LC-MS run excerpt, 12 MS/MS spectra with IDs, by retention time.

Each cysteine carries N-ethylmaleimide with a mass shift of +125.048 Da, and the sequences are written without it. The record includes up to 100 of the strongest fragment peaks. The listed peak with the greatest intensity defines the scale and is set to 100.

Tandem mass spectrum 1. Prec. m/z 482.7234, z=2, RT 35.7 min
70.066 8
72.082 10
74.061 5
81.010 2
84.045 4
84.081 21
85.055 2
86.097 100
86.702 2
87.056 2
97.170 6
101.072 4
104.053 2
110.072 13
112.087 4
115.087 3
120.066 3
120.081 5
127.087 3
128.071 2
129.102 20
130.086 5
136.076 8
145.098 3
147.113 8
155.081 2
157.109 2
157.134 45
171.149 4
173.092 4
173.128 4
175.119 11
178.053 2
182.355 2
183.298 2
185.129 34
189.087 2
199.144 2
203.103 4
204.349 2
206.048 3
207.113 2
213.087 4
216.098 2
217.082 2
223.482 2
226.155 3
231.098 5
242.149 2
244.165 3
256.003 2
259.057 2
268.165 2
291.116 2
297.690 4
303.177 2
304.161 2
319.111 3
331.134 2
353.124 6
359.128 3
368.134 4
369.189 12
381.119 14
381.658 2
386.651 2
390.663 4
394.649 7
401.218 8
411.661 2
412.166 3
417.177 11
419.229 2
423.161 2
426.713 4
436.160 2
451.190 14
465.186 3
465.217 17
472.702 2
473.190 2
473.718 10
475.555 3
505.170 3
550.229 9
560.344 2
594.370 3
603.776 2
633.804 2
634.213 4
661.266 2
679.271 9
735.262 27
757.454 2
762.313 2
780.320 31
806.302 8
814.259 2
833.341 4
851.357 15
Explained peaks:
| m/z | ion |
|---|---|
| 84.045 | imm E-H2O |
| 86.097 | imm L/I |
| 104.053 | imm M |
| 112.087 | imm R-NH3 |
| 157.109 | y1-H2O |
| 157.134 | a2 |
| 175.119 | y1 |
| 185.129 | b2 |
| 304.161 | y2 |
| 381.658 | y6-H2O^2+ |
| 390.663 | y6^2+ |
| 417.177 | y7-H2O^2+ |
| 473.718 | precursor-H2O^2+ |
| 762.313 | y6-H2O |
| 780.320 | y6 |
| 833.341 | y7-H2O |
| 851.357 | y7 |
First choice: LAAEM(ox)EER 90%
Theoretical neutral mass: 963.4331 Da | Mass error: -0.9 ppm | Backbone bonds with an ion: 4 of 7

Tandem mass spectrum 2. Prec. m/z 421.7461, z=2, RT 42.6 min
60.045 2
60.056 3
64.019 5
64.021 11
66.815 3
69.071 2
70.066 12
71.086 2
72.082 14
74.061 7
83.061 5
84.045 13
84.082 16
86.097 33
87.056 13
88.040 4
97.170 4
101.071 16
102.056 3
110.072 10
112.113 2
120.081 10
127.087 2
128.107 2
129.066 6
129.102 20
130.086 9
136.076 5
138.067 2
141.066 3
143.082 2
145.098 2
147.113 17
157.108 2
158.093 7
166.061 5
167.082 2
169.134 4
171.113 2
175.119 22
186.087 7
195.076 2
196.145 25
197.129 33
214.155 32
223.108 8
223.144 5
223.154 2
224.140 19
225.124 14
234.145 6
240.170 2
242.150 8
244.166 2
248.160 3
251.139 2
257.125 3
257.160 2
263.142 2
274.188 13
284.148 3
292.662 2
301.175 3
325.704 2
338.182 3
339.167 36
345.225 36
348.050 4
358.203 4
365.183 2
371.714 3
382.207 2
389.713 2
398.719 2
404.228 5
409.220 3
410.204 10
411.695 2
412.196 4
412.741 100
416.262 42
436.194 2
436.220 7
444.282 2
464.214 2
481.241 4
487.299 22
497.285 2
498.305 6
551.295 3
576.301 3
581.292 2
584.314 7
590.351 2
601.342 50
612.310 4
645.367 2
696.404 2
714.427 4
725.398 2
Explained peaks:
| m/z | ion |
|---|---|
| 72.082 | imm V |
| 84.045 | imm Q-NH3 |
| 86.097 | imm L/I |
| 87.056 | imm N |
| 101.071 | a1 |
| 143.082 | int(AA) |
| 157.108 | y1-H2O |
| 158.093 | y1-NH3 |
| 171.113 | int(AV) |
| 175.119 | y1 |
| 186.087 | int(NA) |
| 214.155 | a2 |
| 224.140 | b2-H2O |
| 225.124 | b2-NH3 |
| 242.150 | b2 |
| 257.125 | int(NAA) |
| 257.160 | y2-NH3 |
| 274.188 | y2 |
| 292.662 | y6-NH3^2+ |
| 301.175 | y6^2+ |
| 338.182 | b3-H2O |
| 339.167 | b3-NH3 |
| 345.225 | y3 |
| 409.220 | b4-H2O |
| 410.204 | b4-NH3 |
| 412.741 | precursor-H2O^2+ |
| 416.262 | y4 |
| 481.241 | b5-NH3 |
| 487.299 | y5 |
| 551.295 | b6-H2O |
| 584.314 | y6-NH3 |
| 601.342 | y6 |
| 714.427 | y7 |
First choice: QLNAAAVR 99%
Theoretical neutral mass: 841.4770 Da | Mass error: +0.8 ppm | Backbone bonds with an ion: 7 of 7

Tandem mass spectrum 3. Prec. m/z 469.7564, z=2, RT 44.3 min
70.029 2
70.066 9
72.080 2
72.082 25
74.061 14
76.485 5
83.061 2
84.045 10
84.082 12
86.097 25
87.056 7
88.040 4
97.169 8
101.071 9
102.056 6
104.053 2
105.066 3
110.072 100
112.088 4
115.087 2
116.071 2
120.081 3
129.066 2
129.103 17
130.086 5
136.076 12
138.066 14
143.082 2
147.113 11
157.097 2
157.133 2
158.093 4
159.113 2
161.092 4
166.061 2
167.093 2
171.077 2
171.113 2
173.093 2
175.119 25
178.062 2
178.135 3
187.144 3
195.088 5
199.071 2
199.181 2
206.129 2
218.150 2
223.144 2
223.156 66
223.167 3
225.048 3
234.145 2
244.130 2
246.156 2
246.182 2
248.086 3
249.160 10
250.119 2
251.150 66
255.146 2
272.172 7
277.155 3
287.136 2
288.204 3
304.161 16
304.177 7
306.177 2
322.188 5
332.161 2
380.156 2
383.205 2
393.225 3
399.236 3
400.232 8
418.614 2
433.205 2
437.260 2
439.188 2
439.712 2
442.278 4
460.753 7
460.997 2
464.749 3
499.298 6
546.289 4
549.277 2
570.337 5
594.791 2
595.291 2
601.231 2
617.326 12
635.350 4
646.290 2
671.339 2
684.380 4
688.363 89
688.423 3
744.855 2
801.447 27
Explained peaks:
| m/z | ion |
|---|---|
| 84.045 | imm E-H2O |
| 86.097 | imm L/I |
| 102.056 | imm E |
| 110.072 | imm H |
| 112.088 | imm R-NH3 |
| 115.087 | int(AA-CO) |
| 143.082 | int(AA) |
| 158.093 | y1-NH3 |
| 175.119 | y1 |
| 223.156 | a2 |
| 251.150 | b2 |
| 287.136 | y2-NH3 |
| 304.161 | y2 |
| 304.177 | b3-H2O |
| 322.188 | b3 |
| 393.225 | b4 |
| 433.205 | y3 |
| 460.753 | precursor-H2O^2+ |
| 546.289 | y4 |
| 617.326 | y5 |
| 635.350 | b6 |
| 671.339 | y6-NH3 |
| 688.363 | y6 |
| 801.447 | y7 |
First choice: HLAALEER 99%
Theoretical neutral mass: 937.4981 Da | Mass error: +0.1 ppm | Backbone bonds with an ion: 7 of 7

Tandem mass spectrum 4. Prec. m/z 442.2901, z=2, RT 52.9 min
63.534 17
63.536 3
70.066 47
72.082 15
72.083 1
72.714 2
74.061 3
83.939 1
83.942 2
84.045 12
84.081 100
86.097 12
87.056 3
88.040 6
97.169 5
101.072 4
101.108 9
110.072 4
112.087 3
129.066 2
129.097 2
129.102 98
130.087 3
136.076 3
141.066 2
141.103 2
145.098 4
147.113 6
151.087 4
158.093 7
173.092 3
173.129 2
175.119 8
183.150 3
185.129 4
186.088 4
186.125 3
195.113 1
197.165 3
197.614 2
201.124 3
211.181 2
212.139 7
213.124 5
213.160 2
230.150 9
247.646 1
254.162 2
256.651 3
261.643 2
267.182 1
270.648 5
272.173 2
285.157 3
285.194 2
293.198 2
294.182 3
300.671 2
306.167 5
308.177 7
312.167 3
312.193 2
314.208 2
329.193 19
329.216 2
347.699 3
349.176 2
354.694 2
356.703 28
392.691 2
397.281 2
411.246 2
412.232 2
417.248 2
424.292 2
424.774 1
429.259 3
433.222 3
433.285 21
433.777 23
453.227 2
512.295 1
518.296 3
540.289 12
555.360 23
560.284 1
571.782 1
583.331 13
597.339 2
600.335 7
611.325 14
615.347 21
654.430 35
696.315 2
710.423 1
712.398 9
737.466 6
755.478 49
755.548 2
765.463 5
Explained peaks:
| m/z | ion |
|---|---|
| 70.066 | imm P |
| 72.082 | imm V |
| 74.061 | imm T |
| 84.081 | imm K-NH3 |
| 86.097 | imm L/I |
| 101.108 | a1 |
| 112.087 | imm R-NH3 |
| 158.093 | y1-NH3 |
| 175.119 | y1 |
| 212.139 | b2-H2O |
| 213.124 | b2-NH3 |
| 230.150 | b2 |
| 272.173 | y2 |
| 312.167 | y3-NH3 |
| 312.193 | b3-NH3 |
| 314.208 | int(TVL) |
| 329.193 | y3 |
| 329.216 | b3 |
| 424.292 | b4-H2O |
| 433.285 | precursor-H2O^2+ |
| 433.777 | precursor-NH3^2+ |
| 555.360 | y5 |
| 654.430 | y6 |
| 737.466 | y7-H2O |
| 755.478 | y7 |
First choice: KTVLLGPR 99%
Theoretical neutral mass: 882.5651 Da | Mass error: +0.6 ppm | Backbone bonds with an ion: 6 of 7
Likely also present: RPGTQAPPTLER, 3+, precursor 441.58. Ions: b2 254.162, b4 412.232, y3 417.248, y4 518.296, b5 540.289, b6 611.325, y5 615.347, y6 712.398

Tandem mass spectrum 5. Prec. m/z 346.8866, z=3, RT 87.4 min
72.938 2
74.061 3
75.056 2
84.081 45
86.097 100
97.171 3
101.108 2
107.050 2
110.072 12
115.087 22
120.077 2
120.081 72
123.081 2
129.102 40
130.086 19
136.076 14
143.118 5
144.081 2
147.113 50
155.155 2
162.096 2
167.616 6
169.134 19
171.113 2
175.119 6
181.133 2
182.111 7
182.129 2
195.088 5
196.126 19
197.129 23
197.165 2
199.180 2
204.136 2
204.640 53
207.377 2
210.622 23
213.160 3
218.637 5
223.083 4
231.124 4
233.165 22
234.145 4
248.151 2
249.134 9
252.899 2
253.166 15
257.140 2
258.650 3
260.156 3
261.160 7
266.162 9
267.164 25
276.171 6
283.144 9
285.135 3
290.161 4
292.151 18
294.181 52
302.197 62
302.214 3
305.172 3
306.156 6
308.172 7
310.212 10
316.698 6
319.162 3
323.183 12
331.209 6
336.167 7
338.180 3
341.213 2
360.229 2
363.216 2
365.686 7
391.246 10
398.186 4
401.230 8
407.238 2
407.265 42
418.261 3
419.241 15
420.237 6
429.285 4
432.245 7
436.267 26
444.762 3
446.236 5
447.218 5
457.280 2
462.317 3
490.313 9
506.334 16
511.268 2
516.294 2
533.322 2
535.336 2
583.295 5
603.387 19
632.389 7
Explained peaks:
| m/z | ion |
|---|---|
| 74.061 | y1^2+ |
| 84.081 | imm K-NH3 |
| 86.097 | imm L/I |
| 101.108 | a1 |
| 110.072 | imm H |
| 120.081 | imm F |
| 129.102 | y1-H2O |
| 130.086 | y1-NH3 |
| 143.118 | int(GL-CO) |
| 147.113 | y1 |
| 162.096 | b3^2+ |
| 169.134 | int(PV-CO) |
| 171.113 | int(GL) |
| 195.088 | int(HG) |
| 197.129 | int(PV) |
| 204.136 | y3^2+ |
| 213.160 | int(VI) |
| 218.637 | b4^2+ |
| 233.165 | int(IF-CO) |
| 248.151 | b2-H2O |
| 249.134 | b2-NH3 |
| 258.650 | b5-NH3^2+ |
| 261.160 | int(IF) |
| 266.162 | b2 |
| 267.164 | b5^2+ |
| 276.171 | y2-H2O |
| 294.181 | y2 |
| 302.197 | y5^2+ |
| 305.172 | b3-H2O |
| 306.156 | b3-NH3 |
| 308.172 | int(HGL) |
| 310.212 | int(LPV) |
| 316.698 | b6^2+ |
| 323.183 | b3 |
| 341.213 | precursor-NH3^3+ |
| 360.229 | int(VIF) |
| 407.265 | y3 |
| 418.261 | b4-H2O |
| 419.241 | b4-NH3 |
| 436.267 | b4 |
| 457.280 | int(PVIF) |
| 506.334 | y4 |
| 516.294 | b5-NH3 |
| 533.322 | b5 |
| 603.387 | y5 |
| 632.389 | b6 |
First choice: KHGLPVIFK 99%
Theoretical neutral mass: 1037.6386 Da | Mass error: -0.6 ppm | Backbone bonds with an ion: 7 of 8

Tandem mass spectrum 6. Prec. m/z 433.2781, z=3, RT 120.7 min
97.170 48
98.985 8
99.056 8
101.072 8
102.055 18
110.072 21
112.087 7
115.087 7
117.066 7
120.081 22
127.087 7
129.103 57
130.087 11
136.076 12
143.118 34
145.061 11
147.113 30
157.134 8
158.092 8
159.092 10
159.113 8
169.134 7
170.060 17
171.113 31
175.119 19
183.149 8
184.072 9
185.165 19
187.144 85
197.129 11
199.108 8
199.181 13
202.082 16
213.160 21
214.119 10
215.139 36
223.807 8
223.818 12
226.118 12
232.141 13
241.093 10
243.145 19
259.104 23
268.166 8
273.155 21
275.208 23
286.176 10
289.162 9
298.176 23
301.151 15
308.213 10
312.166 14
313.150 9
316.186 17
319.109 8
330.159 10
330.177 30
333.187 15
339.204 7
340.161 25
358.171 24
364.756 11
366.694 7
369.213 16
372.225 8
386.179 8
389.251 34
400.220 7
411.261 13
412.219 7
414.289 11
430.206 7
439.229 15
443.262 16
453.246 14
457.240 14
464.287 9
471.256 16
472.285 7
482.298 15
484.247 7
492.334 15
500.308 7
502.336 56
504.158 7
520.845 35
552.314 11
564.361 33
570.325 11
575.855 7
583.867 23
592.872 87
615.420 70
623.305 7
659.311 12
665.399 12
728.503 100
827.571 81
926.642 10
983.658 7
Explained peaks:
| m/z | ion |
|---|---|
| 117.066 | int(GS-CO) |
| 129.103 | y1-H2O |
| 130.087 | y1-NH3 |
| 143.118 | a2 |
| 145.061 | int(GS) |
| 147.113 | y1 |
| 171.113 | b2 |
| 184.072 | int(GSG-H2O) |
| 185.165 | int(VL-CO) |
| 202.082 | int(GSG) |
| 213.160 | int(VL) |
| 214.119 | int(GGV) |
| 243.145 | int(NK) |
| 259.104 | int(GSGG) |
| 275.208 | y2 |
| 301.151 | int(SGGV) |
| 308.213 | y5^2+ |
| 364.756 | y6^2+ |
| 372.225 | y3-NH3 |
| 389.251 | y3 |
| 414.289 | y7^2+ |
| 443.262 | a6 |
| 453.246 | b6-H2O |
| 471.256 | b6 |
| 492.334 | y9^2+ |
| 502.336 | y4 |
| 520.845 | y10^2+ |
| 552.314 | b7-H2O |
| 564.361 | y11^2+ |
| 570.325 | b7 |
| 583.867 | y12-H2O^2+ |
| 592.872 | y12^2+ |
| 615.420 | y5 |
| 665.399 | b8-H2O |
| 728.503 | y6 |
| 827.571 | y7 |
| 926.642 | y8 |
| 983.658 | y9 |
First choice: LGSGGVVLLLNKK 99%
Theoretical neutral mass: 1296.8129 Da | Mass error: -0.3 ppm | Backbone bonds with an ion: 12 of 12

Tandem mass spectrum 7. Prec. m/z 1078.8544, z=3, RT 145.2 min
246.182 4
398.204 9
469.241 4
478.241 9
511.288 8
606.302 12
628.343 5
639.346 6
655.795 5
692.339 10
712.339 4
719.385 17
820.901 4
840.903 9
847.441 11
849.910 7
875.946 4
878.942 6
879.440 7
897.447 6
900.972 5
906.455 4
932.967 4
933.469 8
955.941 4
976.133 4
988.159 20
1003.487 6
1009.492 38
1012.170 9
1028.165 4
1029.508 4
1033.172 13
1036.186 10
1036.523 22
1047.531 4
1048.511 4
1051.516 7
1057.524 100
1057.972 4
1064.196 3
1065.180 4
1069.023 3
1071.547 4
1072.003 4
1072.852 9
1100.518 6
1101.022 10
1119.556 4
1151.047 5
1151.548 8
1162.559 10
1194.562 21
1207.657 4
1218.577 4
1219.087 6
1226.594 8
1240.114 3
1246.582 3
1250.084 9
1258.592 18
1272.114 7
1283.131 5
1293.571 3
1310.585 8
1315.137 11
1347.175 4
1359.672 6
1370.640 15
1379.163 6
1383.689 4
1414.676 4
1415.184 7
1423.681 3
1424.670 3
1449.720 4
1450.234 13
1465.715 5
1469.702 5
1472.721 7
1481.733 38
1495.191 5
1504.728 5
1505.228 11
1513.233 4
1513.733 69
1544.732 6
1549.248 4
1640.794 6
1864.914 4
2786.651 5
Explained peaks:
| m/z | ion |
|---|---|
| 246.182 | y2 |
| 398.204 | int(PTAQ) |
| 478.241 | b5 |
| 511.288 | int(PTAQI) |
| 606.302 | b6 |
| 628.343 | y6-CH4SO |
| 639.346 | int(PTAQIQ) |
| 655.795 | y11^2+ |
| 692.339 | y6 |
| 712.339 | y12^2+ |
| 719.385 | b7 |
| 840.903 | b16-H2O^2+ |
| 847.441 | b8 |
| 849.910 | b16^2+ |
| 897.447 | b17-H2O^2+ |
| 900.972 | y16-CH4SO^2+ |
| 906.455 | b17^2+ |
| 932.967 | y16^2+ |
| 933.469 | y16^2+ isotope |
| 1009.492 | y27^3+ |
| 1033.172 | y28^3+ |
| 1057.524 | precursor-CH4SO^3+ |
| 1072.003 | y18^2+ |
| 1072.852 | precursor-H2O^3+ |
| 1100.518 | y19^2+ |
| 1101.022 | y19^2+ isotope |
| 1151.047 | y20^2+ |
| 1151.548 | y20^2+ isotope |
| 1162.559 | y21-CH4SO^2+ |
| 1194.562 | y21^2+ |
| 1226.594 | y22-CH4SO^2+ |
| 1246.582 | y11-CH4SO |
| 1250.084 | y22-NH3^2+ |
| 1258.592 | y22^2+ |
| 1272.114 | b23^2+ |
| 1283.131 | y23-CH4SO^2+ |
| 1310.585 | y11 |
| 1315.137 | y23^2+ |
| 1359.672 | y12-CH4SO |
| 1370.640 | b13 |
| 1379.163 | y24^2+ |
| 1414.676 | y25^2+ |
| 1415.184 | y25^2+ isotope |
| 1423.681 | y12 |
| 1469.702 | b14 |
| 1481.733 | y27-CH4SO^2+ |
| 1495.191 | b27^2+ |
| 1504.728 | y27-H2O^2+ |
| 1505.228 | y27-NH3^2+ |
| 1513.733 | y27^2+ |
| 1544.732 | b28^2+ |
| 1549.248 | y28^2+ |
| 1864.914 | y16 |
First choice: HAPTAQIQSTGYDVQTLIAEM(ox)RDGM(ox)NQVK 99%
Theoretical neutral mass: 3233.5445 Da | Mass error: -1.0 ppm | Backbone bonds with an ion: 18 of 28

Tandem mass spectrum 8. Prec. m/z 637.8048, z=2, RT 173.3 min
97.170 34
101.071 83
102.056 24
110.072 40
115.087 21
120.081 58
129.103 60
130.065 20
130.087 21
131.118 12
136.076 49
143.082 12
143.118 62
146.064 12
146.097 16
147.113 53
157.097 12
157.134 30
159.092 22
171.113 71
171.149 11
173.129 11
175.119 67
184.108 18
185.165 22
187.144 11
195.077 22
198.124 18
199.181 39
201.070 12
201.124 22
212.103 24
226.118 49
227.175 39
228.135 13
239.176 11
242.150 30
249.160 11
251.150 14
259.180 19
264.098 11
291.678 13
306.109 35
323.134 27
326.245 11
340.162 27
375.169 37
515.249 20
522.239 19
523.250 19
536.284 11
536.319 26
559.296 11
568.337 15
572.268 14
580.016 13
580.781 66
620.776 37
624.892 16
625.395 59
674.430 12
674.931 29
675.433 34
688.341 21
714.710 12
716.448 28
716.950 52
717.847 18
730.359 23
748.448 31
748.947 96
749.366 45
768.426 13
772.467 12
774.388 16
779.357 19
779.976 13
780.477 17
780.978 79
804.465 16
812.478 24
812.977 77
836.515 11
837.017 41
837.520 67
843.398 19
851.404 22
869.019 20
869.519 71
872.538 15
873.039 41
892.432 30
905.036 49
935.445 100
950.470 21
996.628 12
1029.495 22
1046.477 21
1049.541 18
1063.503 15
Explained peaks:
| m/z | ion |
|---|---|
| 101.071 | imm Q |
| 120.081 | imm F |
| 129.103 | y1-H2O |
| 130.087 | y1-NH3 |
| 147.113 | y1 |
| 159.092 | imm W |
| 184.108 | a2 |
| 195.077 | b2-NH3 |
| 212.103 | b2 |
| 323.134 | b3-NH3 |
| 340.162 | b3 |
| 375.169 | y2 |
| 522.239 | y3 |
| 572.268 | y8-NH3^2+ |
| 580.781 | y8^2+ |
| 749.366 | y5 |
| 935.445 | y6 |
| 1046.477 | y7-NH3 |
| 1063.503 | y7 |
First choice: NPQWLNFCK 99%
Theoretical neutral mass: 1273.5914 Da | Mass error: +2.9 ppm | Backbone bonds with an ion: 7 of 8

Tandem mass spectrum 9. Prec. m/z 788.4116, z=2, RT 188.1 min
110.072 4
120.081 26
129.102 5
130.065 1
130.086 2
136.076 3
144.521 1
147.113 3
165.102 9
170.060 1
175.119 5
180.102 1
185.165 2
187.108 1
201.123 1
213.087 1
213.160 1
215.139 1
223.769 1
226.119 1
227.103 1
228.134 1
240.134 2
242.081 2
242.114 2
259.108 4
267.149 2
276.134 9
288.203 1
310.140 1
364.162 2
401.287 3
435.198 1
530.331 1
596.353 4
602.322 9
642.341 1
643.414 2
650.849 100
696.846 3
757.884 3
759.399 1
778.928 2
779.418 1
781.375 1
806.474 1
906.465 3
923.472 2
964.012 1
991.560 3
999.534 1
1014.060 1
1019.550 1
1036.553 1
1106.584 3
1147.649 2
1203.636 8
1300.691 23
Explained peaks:
| m/z | ion |
|---|---|
| 120.081 | imm F |
| 136.076 | imm Y |
| 175.119 | y1 |
| 213.087 | int(PD) |
| 226.119 | int(QP) |
| 259.108 | b2-NH3 |
| 276.134 | b2 |
| 288.203 | y2 |
| 310.140 | int(PPD) |
| 401.287 | y3 |
| 530.331 | y4 |
| 602.322 | y10^2+ |
| 642.341 | y11-NH3^2+ |
| 643.414 | y5 |
| 650.849 | y11^2+ |
| 806.474 | y6 |
| 991.560 | y8 |
| 1106.584 | y9 |
| 1203.636 | y10 |
| 1300.691 | y11 |
First choice: FQPPDANYIELLR 99%
Theoretical neutral mass: 1574.8093 Da | Mass error: -0.4 ppm | Backbone bonds with an ion: 10 of 12

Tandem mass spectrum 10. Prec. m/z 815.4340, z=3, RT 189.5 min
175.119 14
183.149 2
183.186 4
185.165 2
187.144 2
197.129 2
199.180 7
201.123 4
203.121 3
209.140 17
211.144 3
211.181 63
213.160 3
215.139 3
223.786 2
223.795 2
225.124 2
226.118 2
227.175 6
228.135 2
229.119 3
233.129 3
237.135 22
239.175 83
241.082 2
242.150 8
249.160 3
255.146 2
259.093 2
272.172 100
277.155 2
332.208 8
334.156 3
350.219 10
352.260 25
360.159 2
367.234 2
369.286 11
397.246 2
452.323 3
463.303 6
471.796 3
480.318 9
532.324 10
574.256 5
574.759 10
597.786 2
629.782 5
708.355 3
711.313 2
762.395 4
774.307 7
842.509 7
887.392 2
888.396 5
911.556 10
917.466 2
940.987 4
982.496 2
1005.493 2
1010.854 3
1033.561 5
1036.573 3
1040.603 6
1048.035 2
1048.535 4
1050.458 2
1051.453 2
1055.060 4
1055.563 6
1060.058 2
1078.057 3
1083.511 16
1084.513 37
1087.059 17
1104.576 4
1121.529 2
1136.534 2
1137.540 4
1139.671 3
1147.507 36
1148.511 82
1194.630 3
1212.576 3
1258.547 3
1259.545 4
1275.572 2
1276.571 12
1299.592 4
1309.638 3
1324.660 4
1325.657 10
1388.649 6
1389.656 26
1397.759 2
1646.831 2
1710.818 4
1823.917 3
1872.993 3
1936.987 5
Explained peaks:
| m/z | ion |
|---|---|
| 175.119 | y1 |
| 209.140 | a2 |
| 237.135 | b2 |
| 255.146 | y2-NH3 |
| 272.172 | y2 |
| 332.208 | b3-H2O |
| 350.219 | b3 |
| 463.303 | b4 |
| 762.395 | int(PWHLLD) |
| 982.496 | y18-H2O^2+ |
| 1033.561 | y8 |
| 1036.573 | b11 |
| 1048.035 | y19^2+ |
| 1048.535 | y19^2+ isotope |
| 1078.057 | b20-H2O^2+ |
| 1087.059 | b20^2+ |
| 1104.576 | y20^2+ |
| 1309.638 | y10 |
| 1823.917 | y16 |
First choice: HVLIGTASGSIVEM(ox)PWHLLDPR 90%
Theoretical neutral mass: 2443.2682 Da | Mass error: +4.9 ppm | Backbone bonds with an ion: 9 of 21

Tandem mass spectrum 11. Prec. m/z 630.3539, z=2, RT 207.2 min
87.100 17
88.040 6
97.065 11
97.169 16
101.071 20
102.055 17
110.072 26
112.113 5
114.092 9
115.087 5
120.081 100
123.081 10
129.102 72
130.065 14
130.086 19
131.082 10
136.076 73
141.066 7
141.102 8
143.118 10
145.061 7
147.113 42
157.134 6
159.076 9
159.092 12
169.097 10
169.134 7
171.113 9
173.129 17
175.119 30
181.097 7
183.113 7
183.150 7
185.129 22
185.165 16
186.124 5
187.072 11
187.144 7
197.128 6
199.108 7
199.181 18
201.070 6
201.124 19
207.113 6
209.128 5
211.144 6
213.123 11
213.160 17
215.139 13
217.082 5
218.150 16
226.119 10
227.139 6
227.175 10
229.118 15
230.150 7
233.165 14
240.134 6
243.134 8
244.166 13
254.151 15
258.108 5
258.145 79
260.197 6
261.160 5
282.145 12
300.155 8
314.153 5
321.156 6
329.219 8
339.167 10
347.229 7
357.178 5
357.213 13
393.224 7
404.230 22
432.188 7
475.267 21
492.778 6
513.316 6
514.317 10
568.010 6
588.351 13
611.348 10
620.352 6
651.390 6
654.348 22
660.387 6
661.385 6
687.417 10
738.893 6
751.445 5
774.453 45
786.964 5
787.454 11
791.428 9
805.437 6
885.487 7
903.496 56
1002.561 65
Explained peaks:
| m/z | ion |
|---|---|
| 102.055 | imm E |
| 129.102 | y1-H2O |
| 130.086 | y1-NH3 |
| 145.061 | b2 |
| 147.113 | y1 |
| 159.092 | imm W |
| 201.124 | y2-NH3 |
| 218.150 | y2 |
| 230.150 | a3 |
| 240.134 | b3-H2O |
| 258.145 | b3 |
| 329.219 | a4 |
| 357.213 | b4 |
| 404.230 | y3 |
| 475.267 | y4 |
| 492.778 | y9-H2O^2+ |
| 588.351 | y5 |
| 654.348 | b7-H2O |
| 687.417 | y6 |
| 774.453 | y7 |
| 885.487 | y8-H2O |
| 903.496 | y8 |
| 1002.561 | y9 |
First choice: SGIVESVLAWAK 99%
Theoretical neutral mass: 1258.6921 Da | Mass error: +0.9 ppm | Backbone bonds with an ion: 10 of 11

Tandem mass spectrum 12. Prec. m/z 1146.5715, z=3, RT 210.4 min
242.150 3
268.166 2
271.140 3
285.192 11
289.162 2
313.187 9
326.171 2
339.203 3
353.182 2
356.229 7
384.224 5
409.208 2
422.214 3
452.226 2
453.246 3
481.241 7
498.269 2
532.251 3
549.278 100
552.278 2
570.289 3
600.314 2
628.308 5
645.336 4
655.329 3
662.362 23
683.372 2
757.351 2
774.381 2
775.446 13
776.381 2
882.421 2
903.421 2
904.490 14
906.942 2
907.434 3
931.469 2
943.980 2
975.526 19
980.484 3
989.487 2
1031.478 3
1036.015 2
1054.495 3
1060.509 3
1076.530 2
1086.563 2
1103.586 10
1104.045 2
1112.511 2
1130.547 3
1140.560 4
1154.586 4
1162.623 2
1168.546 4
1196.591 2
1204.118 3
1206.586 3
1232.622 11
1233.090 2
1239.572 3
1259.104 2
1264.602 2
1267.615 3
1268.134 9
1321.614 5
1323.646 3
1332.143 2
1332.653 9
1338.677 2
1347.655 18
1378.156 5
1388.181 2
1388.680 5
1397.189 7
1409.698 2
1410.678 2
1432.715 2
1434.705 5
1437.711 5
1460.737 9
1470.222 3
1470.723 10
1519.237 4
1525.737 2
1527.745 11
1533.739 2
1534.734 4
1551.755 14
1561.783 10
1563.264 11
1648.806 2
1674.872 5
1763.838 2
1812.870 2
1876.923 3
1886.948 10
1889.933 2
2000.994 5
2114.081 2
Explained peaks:
| m/z | ion |
|---|---|
| 242.150 | int(AGL) |
| 285.192 | a4 |
| 289.162 | y2 |
| 313.187 | b4 |
| 326.171 | int(PDL) |
| 356.229 | a5 |
| 384.224 | b5 |
| 422.214 | int(GHIN) |
| 452.226 | y3 |
| 481.241 | b6-NH3 |
| 498.269 | b6 |
| 532.251 | y4-NH3 |
| 549.278 | y4 |
| 628.308 | b7-NH3 |
| 645.336 | b7 |
| 655.329 | int(PDLTLD) |
| 662.362 | y5 |
| 757.351 | b8-NH3 |
| 774.381 | b8 |
| 775.446 | y6 |
| 776.381 | b16^2+ |
| 882.421 | b18^2+ |
| 903.421 | b9 |
| 904.490 | y7 |
| 943.980 | y16^2+ |
| 975.526 | y8 |
| 980.484 | b20-H2O^2+ |
| 989.487 | b20^2+ |
| 1031.478 | b11 |
| 1086.563 | y9-NH3 |
| 1103.586 | y9 |
| 1130.547 | b12 |
| 1140.560 | precursor-H2O^3+ |
| 1154.586 | y20^2+ |
| 1204.118 | y21^2+ |
| 1232.622 | y10 |
| 1259.104 | b25-NH3^2+ |
| 1267.615 | b25^2+ |
| 1332.143 | b26^2+ |
| 1347.655 | y11 |
| 1388.181 | y25-H2O^2+ |
| 1388.680 | b27^2+ |
| 1397.189 | y25^2+ |
| 1437.711 | b15 |
| 1460.737 | y12 |
| 1470.723 | y26^2+ |
| 1519.237 | y27-NH3^2+ |
| 1527.745 | y27^2+ |
| 1533.739 | b16-H2O |
| 1534.734 | b16-NH3 |
| 1551.755 | b16 |
| 1561.783 | y13 |
| 1563.264 | y28^2+ |
| 1648.806 | b17 |
| 1674.872 | y14 |
| 1763.838 | b18 |
| 1876.923 | b19 |
| 1886.948 | y16 |
| 2000.994 | y17 |
| 2114.081 | y18 |
First choice: AAGLANFEEGAVGHINPDLTLDEQAELLPYNR 99%
Theoretical neutral mass: 3436.6899 Da | Mass error: +0.8 ppm | Backbone bonds with an ion: 25 of 31

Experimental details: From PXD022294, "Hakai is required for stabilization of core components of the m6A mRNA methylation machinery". The sample was sourced from Drosophila melanogaster. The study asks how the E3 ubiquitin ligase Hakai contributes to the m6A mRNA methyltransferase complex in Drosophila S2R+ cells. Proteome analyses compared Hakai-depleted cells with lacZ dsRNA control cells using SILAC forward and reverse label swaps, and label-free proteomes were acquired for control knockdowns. The sample: strain: S2R+; material: cells; genotype: control knockdown (lacZ dsRNA). The peptides result from digestion with trypsin. Spectra from Q Exactive Plus, fragmentation method HCD.